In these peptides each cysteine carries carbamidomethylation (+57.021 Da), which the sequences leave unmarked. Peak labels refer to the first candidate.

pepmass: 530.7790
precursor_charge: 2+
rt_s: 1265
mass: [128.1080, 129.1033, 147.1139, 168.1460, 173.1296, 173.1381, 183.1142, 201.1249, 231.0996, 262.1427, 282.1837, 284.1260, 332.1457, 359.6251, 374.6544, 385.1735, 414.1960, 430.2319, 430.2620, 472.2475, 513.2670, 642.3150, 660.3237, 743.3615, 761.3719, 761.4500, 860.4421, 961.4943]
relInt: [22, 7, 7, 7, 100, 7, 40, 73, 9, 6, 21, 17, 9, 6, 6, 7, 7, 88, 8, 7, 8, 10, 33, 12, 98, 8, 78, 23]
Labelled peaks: 147.1139 is y1 +K; 262.1427 is y2 +D; 430.2319 is y4 +PA; 660.3237 is y6 +ET; 761.3719 is y7 +T; 860.4421 is y8 +V; 961.4943 is y9 +T; 201.1249 is b2 +VT; 129.1033 is y1-H2O; 513.2670 is y5-H2O; 642.3150 is y6-H2O; 743.3615 is y7-H2O; 472.2475 is y9-H2O++; 183.1142 is b2-H2O; 282.1837 is b3-H2O; 173.1296 is a2; 231.0996 is int. TE; 284.1260 is int. PAD; 332.1457 is int. TET; 385.1735 is int. TPAD
Proposed sequence: VTVTETPADK (0.99)
PTMs: none
Chemical formula: C45H77N11O18
Calculated monoisotopic mass: 1059.5448 Da
Explained intensity: 90%
Bond coverage: 7 of 9
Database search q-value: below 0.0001
Observed mass: 1059.543 Da
Stretches of unproven order: E5-T6, P7-A8

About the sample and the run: Organism of origin: Trichoplusia ni. Digest: trypsin. Peptides were fragmented with HCD and the spectra were recorded on Orbitrap Exploris 480.